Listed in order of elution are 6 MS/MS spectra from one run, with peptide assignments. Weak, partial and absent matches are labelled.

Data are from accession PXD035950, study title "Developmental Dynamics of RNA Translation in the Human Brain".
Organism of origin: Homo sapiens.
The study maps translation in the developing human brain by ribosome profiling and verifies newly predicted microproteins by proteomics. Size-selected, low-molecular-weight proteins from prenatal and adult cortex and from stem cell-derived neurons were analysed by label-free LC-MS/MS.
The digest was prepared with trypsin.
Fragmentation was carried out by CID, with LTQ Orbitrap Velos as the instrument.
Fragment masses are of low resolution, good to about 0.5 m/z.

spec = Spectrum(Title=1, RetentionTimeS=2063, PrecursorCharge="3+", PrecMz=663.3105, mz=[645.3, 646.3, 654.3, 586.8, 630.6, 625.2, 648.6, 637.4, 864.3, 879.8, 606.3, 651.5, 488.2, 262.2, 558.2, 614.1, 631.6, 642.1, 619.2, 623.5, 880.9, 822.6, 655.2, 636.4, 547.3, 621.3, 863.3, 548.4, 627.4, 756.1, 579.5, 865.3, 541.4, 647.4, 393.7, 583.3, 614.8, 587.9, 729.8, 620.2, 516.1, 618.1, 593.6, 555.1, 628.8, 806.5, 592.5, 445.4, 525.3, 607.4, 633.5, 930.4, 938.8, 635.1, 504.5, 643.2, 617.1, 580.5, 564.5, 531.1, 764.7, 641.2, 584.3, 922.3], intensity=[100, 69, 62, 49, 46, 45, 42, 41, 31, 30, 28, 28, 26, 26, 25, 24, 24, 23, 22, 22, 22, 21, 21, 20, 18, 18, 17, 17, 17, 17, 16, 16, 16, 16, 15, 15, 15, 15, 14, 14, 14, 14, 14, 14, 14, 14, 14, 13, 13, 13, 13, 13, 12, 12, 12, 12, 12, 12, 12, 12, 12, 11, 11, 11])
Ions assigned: 262.2: y2, 488.2: y4, 822.6: y14++, 879.8: y15++, 630.6: b11++, 864.3: b15++
Best candidate: NDDDQKIEQ(+0.98)DGIKPEDK (outside chance, 25%) / NDDDQ(+0.98)KIEQDGIKPEDK (outside chance, 20%) / N(+0.98)DDDQKIEQDGIKPEDK (outside chance, 20%) / NDDDQKIEQDGIKPEDK as its M+1 isotope (outside chance, 15%)

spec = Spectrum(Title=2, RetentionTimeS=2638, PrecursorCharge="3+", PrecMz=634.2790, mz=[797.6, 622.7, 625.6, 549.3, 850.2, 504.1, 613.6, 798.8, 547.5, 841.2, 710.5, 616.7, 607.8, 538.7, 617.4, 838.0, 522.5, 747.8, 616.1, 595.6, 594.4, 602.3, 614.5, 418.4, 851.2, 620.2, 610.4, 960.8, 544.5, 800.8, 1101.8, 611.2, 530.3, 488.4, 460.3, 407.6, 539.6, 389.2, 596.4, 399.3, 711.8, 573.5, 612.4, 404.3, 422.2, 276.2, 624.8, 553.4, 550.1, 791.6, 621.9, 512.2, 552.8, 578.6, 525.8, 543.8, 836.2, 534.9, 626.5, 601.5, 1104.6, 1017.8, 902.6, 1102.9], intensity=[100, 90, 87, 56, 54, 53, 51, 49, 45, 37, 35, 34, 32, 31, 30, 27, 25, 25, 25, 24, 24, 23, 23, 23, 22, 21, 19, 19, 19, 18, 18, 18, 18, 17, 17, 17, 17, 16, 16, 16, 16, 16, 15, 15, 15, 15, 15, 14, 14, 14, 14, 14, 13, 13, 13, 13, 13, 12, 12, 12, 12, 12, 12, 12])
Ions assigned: 710.5: y6, 797.6: y7, 399.3: y7++, 850.2: y15++, 1104.6: b10, 552.8: b10++, 504.1: b10-H3PO4++, 418.4: y4 or b4, 547.5: y5 or b11-H3PO4++
Best candidate: TTKSPSDS(+79.97)GYSYETIGK (uncertain, 45%) / TTKS(+79.97)PSDSGYSYETIGK (uncertain, 40%) / TTKSPS(+79.97)DSGYSYETIGK (outside chance, 5%)
The doubt is over which residue is modified.

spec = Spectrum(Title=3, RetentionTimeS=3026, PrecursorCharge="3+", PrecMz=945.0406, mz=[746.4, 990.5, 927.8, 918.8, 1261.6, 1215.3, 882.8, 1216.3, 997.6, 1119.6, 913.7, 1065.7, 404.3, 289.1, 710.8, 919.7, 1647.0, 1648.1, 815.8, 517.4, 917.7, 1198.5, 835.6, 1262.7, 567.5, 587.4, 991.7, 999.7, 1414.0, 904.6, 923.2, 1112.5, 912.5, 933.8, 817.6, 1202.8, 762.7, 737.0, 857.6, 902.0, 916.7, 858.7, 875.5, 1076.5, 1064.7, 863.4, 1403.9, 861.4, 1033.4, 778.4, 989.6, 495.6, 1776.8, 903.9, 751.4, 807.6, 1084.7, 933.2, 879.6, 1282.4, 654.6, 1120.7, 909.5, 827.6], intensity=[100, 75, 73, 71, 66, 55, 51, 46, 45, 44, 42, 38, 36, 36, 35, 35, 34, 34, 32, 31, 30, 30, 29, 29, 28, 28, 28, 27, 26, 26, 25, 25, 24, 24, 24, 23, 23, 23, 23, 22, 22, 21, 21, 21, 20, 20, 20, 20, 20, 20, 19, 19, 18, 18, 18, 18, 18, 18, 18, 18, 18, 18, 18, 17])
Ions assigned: 289.1: y2, 404.3: y3, 517.4: y4, 746.4: y6, 875.5: y7, 990.5: y8, 1119.6: y9, 918.8: y16++, 997.6: b10, 1215.3: b23++, 751.4: b8-H2O, 913.7: b18-H2O++, 991.7: y8 M+1, 1120.7: y9 M+1
Best candidate: VAAAPDEDLDGDDEDDAEDEN(+0.98)NIDNR (uncertain, 60%) / VAAAPDEDLDGDDEDDAEDENN(+0.98)IDNR (outside chance, 30%)
The doubt is over which residue is modified.

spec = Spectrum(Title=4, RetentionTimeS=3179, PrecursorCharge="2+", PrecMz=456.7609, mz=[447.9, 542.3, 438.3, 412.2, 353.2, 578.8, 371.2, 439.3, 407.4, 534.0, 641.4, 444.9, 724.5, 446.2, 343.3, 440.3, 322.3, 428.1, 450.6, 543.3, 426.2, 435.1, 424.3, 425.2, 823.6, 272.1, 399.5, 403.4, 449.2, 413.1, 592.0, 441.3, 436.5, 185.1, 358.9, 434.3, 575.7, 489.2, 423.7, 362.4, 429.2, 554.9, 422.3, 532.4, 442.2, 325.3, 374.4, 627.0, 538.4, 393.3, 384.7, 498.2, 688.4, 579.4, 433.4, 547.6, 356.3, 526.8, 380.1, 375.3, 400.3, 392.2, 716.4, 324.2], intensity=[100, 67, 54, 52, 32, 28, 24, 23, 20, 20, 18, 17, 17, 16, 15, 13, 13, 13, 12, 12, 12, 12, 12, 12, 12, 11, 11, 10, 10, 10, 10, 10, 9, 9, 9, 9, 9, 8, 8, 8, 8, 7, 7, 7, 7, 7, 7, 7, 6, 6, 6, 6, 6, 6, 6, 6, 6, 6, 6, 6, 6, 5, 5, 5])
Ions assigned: 374.4: y5, 542.3: y7, 641.4: y8, 185.1: b2, 272.1: b3, 371.2: b4, 724.5: b9, 823.6: b10, 353.2: b4-H2O, 343.3: a4, 447.9: precursor-H2O++, 543.3: y7 M+1
Best candidate: LASVPAGGAVA (secure, 99%)

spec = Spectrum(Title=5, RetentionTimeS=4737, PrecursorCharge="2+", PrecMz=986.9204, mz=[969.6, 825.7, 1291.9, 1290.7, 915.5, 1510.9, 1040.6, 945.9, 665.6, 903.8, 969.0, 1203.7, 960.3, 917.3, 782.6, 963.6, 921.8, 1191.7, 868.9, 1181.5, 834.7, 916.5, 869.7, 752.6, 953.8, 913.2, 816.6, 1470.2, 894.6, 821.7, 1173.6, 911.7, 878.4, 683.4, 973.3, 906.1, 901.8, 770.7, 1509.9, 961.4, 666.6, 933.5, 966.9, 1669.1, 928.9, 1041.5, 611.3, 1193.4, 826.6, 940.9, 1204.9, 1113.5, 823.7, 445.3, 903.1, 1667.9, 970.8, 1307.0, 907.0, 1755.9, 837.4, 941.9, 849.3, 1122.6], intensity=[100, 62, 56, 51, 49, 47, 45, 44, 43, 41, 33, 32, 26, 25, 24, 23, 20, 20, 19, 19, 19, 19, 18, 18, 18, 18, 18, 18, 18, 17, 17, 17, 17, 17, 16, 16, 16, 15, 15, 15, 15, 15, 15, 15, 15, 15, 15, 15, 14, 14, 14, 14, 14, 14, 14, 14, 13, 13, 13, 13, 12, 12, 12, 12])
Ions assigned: 782.6: y9, 1040.6: y13, 1203.7: y14, 1290.7: y15, 1510.9: y17, 683.4: b8, 933.5: b10, 1191.7: b14, 1509.9: b18, 1667.9: b20, 445.3: b6-H2O, 665.6: b8-H2O, 752.6: b9-H2O, 915.5: b10-H2O, 1173.6: b14-H2O, 666.6: b8-H2O M+1, 916.5: b10-H2O M+1, 1041.5: y13 M+1, 1204.9: y14 M+1, 1669.1: b20 M+1
Best candidate: GGGGSFGYSYGGGSGGGFSASSL (probable, 90%)

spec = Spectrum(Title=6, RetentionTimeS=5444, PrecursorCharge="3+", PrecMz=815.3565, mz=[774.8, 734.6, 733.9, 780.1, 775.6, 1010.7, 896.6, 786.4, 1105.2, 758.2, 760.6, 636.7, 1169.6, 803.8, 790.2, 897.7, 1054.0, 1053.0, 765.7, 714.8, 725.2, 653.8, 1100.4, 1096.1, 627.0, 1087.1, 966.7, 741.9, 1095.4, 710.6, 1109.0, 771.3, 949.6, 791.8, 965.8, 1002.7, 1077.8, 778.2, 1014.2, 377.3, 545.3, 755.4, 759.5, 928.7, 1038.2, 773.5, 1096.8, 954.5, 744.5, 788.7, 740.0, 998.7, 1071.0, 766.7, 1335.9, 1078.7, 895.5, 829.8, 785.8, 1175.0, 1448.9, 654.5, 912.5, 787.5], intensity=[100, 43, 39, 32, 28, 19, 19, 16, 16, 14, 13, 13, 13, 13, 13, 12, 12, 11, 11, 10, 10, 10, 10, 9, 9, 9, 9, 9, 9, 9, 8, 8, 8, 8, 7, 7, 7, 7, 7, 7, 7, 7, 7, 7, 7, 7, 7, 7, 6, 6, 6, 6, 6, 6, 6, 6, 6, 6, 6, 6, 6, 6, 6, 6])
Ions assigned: 896.6: y8, 1335.9: b11, 774.8: b13++, 803.8: b14++, 1010.7: b17++, 788.7: a6, 636.7: b5-NH3 or y6-NH3, 653.8: y6 or b5, 897.7: y8 M+1
Best candidate: VYINYYDM(+15.99)N(+0.98)AANVGWNNSTFA (outside chance, 20%) / VYIN(+0.98)YYDM(+15.99)NAANVGWNNSTFA (outside chance, 15%) / VYINYYDM(+15.99)NAAN(+0.98)VGWNNSTFA (outside chance, 10%) / VYINYYDM(+15.99)NAANVGWN(+0.98)NSTFA (outside chance, 5%)
The doubt is over which residue is modified.